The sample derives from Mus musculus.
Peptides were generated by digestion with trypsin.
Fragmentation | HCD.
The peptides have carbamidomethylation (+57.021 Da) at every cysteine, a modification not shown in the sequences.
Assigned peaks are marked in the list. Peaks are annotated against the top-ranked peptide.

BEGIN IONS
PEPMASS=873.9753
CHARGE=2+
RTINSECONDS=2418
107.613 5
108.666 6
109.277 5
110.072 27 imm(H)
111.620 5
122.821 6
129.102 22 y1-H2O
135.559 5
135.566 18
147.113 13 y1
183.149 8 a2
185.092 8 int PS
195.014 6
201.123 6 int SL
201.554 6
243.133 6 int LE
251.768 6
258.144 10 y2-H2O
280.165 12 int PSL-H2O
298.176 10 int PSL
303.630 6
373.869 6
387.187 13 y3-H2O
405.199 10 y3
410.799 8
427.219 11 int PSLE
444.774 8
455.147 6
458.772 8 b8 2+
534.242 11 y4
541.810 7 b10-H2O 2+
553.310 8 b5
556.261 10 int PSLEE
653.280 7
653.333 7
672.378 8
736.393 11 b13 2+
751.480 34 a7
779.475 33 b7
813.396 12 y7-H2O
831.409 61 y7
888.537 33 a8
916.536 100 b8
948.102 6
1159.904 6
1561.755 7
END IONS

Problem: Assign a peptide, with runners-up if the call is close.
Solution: PLARDLLHPSLEEEK
Conf.: high
Other contenders: none

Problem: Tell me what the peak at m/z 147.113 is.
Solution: Peak at m/z 147.113, assigned y1: the last residue (K), charge 1+.

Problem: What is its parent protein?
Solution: Small ribosomal subunit protein eS27-like (Rps27l, Q6ZWY3), residues 2 to 16.